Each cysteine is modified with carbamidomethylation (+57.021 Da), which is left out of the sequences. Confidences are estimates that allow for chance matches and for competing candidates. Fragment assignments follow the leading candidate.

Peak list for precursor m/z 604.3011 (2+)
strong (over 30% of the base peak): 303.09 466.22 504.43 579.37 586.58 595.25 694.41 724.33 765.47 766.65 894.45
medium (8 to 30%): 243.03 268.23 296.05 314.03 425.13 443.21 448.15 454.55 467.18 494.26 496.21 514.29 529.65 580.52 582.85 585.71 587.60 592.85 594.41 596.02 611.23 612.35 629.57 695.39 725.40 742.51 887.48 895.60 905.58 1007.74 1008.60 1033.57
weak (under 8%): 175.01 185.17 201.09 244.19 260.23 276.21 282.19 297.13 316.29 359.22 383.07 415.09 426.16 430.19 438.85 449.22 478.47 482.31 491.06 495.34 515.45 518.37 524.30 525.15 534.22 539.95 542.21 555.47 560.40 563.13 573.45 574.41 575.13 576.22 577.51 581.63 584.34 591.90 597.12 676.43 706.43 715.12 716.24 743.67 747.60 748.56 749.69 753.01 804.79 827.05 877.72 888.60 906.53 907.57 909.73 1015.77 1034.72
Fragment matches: {"y(2)": 303.09, "y(3)": 466.22, "y(4)": 579.37, "y(5)": 694.41, "y(6)": 765.47, "y(7)": 894.45, "y(8)^2": 504.43, "b(2)": 201.09, "b(4)": 443.21, "b(5)": 514.29, "b(7)": 742.51, "b(8)": 905.58, "b(9)": 1033.57, "y(5)-H2O": 676.43, "b(5)-H2O": 496.21, "b(6)-H2O": 611.23, "b(7)-H2O": 724.33, "b(8)-H2O": 887.48, "p-H2O^2": 595.25, "y(3) isotope": 467.18, "b(5) isotope": 515.45, "y(4) isotope": 580.52, "b(6)-H2O isotope": 612.35, "y(5) isotope": 695.39, "b(7)-H2O isotope": 725.40, "b(7) isotope": 743.67, "y(6) isotope": 766.65, "b(8)-H2O isotope": 888.60, "y(7) isotope": 895.60, "b(8) isotope": 906.53, "b(9) isotope": 1034.72}
Possible sequences:
- EALEADLYQR - 0.99
Modified residues: none; Elemental formula: C52H82N14O19; Calculated mass: 1206.5881 Da; Cleavages seen: 8 of 9; Source protein: DNA repair protein XRCC4 (Xrcc4, Q924T3); Organism: Mus musculus; Order taken from the database: E1-A2

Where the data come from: The sample analysed here came from Mus musculus. The sample: material: brain cortex; time: embryonic day 18. Proteolysis was carried out with trypsin. Data were collected with CID fragmentation on Orbitrap Exploris 480. The fragment scans are low resolution (about ±0.5 m/z).